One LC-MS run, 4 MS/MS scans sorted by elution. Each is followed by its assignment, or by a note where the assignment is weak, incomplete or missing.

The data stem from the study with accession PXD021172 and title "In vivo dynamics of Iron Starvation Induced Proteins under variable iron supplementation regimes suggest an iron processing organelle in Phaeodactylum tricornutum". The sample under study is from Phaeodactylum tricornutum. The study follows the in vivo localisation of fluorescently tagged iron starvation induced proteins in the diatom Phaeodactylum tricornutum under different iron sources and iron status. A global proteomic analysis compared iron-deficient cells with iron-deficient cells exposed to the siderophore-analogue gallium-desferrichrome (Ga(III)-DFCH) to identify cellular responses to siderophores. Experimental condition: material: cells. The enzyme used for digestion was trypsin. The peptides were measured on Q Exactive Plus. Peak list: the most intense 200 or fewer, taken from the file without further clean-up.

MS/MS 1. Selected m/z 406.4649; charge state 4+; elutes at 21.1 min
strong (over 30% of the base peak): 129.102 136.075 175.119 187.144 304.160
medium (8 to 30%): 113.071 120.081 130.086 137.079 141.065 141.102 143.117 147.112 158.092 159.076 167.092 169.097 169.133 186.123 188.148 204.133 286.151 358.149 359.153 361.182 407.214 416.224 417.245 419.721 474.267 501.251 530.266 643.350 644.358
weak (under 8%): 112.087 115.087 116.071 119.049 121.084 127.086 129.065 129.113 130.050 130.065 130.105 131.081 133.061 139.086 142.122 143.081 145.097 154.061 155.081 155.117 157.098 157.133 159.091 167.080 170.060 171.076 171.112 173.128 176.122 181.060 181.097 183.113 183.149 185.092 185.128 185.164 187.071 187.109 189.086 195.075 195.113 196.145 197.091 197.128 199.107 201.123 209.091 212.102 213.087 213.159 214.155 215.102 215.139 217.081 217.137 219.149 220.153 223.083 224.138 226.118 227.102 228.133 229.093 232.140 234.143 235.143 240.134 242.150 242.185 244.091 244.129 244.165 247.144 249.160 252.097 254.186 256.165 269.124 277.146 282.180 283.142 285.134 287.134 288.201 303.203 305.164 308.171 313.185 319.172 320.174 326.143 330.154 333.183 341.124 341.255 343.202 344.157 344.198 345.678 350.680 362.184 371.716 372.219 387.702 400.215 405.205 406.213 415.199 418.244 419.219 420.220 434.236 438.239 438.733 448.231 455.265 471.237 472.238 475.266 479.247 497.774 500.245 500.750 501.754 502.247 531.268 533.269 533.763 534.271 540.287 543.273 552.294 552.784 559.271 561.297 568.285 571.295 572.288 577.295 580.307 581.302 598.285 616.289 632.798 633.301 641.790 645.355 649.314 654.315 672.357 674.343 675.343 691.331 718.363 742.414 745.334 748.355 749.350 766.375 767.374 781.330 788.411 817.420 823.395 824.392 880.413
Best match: IKVDTDKGE[+57.0215]YIER, probability 45%; or [+57.0215]-IKVDTDKGEYIER, probability 20%; or another sequence or form, probability 35%
Too few site-determining ions to place the modification firmly.
Matched peaks under the best match: 112.087 -> immonium R-NH3; 129.113 -> immonium R; 136.075 -> immonium Y; 137.079 -> immonium Y M+1; 158.092 -> y1-NH3; 175.119 -> y1; 176.122 -> y1 M+1; 242.185 -> b2; 286.151 -> y2-H2O; 287.134 -> y2-NH3; 304.160 -> y2; 305.164 -> y2 M+1; 341.255 -> b3; 400.215 -> y3-NH3; 417.245 -> y3; 418.244 -> y3 M+1; 533.763 -> y8++; 580.307 -> y4; 632.798 -> y10-H2O++; 633.301 -> y10-H2O++ M+1; 644.358 -> a6; 672.357 -> b6; 691.331 -> y11++; 748.355 -> y5-H2O; 766.375 -> y5; 767.374 -> y5 M+1; 823.395 -> y6; 824.392 -> y6 M+1

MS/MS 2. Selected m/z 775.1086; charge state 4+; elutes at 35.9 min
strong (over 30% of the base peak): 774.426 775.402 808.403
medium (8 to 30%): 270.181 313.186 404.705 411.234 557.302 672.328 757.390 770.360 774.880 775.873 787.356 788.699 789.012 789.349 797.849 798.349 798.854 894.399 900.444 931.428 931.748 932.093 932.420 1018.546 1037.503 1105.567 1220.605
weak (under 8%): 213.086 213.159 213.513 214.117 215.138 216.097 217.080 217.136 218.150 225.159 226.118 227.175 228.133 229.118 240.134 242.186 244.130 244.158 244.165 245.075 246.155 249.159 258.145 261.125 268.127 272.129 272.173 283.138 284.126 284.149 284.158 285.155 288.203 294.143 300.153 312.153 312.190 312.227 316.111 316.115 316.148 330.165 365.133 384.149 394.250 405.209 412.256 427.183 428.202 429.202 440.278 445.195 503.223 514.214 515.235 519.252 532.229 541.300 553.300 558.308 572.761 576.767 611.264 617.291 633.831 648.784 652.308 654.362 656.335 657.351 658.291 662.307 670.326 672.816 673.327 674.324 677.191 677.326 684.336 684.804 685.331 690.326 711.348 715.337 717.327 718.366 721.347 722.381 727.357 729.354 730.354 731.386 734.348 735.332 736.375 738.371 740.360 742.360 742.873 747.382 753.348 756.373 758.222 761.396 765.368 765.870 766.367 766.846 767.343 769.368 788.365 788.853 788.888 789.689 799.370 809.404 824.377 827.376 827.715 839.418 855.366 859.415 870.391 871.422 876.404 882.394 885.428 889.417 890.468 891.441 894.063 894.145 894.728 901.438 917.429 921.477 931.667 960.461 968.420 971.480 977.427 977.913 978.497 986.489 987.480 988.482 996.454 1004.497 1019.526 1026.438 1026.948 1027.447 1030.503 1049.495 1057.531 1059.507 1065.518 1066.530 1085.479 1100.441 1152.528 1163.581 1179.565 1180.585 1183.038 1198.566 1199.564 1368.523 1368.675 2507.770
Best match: not identified

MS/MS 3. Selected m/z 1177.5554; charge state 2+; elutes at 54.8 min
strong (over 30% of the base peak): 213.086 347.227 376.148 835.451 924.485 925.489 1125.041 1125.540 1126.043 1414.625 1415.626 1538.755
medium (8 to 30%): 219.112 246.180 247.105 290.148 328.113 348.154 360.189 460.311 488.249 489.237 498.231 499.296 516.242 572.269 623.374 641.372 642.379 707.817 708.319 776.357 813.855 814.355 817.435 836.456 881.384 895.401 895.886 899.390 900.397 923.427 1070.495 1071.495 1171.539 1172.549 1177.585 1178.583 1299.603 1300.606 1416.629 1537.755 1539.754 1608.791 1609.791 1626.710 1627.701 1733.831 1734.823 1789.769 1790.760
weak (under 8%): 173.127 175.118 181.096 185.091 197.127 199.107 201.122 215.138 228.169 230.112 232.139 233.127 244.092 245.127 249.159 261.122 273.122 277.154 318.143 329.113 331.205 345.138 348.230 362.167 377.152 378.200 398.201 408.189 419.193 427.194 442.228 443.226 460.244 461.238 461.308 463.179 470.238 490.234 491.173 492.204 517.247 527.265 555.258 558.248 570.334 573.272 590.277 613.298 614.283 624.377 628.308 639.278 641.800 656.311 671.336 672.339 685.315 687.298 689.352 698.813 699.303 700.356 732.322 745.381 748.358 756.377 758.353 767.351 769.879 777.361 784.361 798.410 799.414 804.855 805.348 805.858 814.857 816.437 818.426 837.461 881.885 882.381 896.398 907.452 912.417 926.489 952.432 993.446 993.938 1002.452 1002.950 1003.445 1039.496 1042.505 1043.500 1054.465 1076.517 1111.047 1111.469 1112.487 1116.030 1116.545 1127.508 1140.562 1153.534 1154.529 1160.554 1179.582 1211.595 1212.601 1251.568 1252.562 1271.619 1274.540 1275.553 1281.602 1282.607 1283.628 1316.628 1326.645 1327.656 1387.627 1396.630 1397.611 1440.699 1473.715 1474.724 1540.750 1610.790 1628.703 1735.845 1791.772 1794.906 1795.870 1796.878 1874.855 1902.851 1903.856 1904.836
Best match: [+57.0215]-YPTAMPYFFTQDPDYITVK, probability 45%; or YPTAM[+57.0215]PYFFTQDPDYITVK, probability 25%; or another sequence or form, probability 30%
Too few site-determining ions to place the modification firmly.
Matched peaks under the best match: 228.169 -> y2-H2O; 246.180 -> y2; 290.148 -> a2; 318.143 -> b2; 347.227 -> y3; 348.230 -> y3 M+1; 419.193 -> b3; 460.311 -> y4; 623.374 -> y5; 624.377 -> y5 M+1; 817.435 -> y7-H2O; 818.426 -> y7-NH3; 835.451 -> y7; 836.456 -> y7 M+1; 837.461 -> y7 M+2; 881.384 -> b7; 882.381 -> b7 M+1; 1326.645 -> y11; 1327.656 -> y11 M+1; 1473.715 -> y12; 1474.724 -> y12 M+1; 1733.831 -> y14; 1734.823 -> y14 M+1

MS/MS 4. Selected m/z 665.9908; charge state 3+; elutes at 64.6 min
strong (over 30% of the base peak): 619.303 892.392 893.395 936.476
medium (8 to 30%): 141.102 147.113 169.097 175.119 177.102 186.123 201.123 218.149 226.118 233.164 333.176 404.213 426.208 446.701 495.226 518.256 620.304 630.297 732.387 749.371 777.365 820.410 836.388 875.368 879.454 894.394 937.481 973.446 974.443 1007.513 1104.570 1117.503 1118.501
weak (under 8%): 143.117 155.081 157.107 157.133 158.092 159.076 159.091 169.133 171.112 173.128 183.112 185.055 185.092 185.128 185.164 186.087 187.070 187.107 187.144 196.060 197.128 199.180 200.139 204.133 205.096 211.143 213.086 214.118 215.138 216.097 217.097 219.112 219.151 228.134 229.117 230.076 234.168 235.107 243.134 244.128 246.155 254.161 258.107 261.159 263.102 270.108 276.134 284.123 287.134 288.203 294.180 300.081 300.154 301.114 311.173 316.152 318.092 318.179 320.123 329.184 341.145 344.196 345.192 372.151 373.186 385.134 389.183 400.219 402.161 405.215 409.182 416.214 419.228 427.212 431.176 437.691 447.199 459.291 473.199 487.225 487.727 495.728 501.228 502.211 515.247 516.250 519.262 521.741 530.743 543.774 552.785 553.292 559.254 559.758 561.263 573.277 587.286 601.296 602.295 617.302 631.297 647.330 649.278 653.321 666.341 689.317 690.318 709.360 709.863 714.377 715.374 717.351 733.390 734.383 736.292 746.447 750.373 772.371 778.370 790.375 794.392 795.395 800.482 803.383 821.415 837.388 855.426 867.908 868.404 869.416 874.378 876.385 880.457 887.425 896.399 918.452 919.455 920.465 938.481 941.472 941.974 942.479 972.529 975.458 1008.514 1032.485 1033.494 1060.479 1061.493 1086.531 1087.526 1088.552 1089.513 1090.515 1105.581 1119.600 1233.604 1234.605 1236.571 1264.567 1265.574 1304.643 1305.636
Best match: FLDSDLAFLHFQEQER picked at isotope +1, probability 90%
Matched peaks: 157.107 -> y1-H2O; 158.092 -> y1-NH3; 175.119 -> y1; 233.164 -> a2; 234.168 -> a2 M+1; 261.159 -> b2; 287.134 -> y2-NH3; 487.225 -> y7++; 487.727 -> y7++ M+1; 543.774 -> y8++; 561.263 -> y4; 617.302 -> y9++; 689.317 -> y5; 690.318 -> y5 M+1; 709.360 -> y11++; 709.863 -> y11++ M+1; 836.388 -> y6; 837.388 -> y6 M+1; 867.908 -> y14++; 868.404 -> y14++ M+1; 973.446 -> y7; 974.443 -> y7 M+1; 1086.531 -> y8; 1087.526 -> y8 M+1; 1233.604 -> y9; 1234.605 -> y9 M+1; 1304.643 -> y10; 1305.636 -> y10 M+1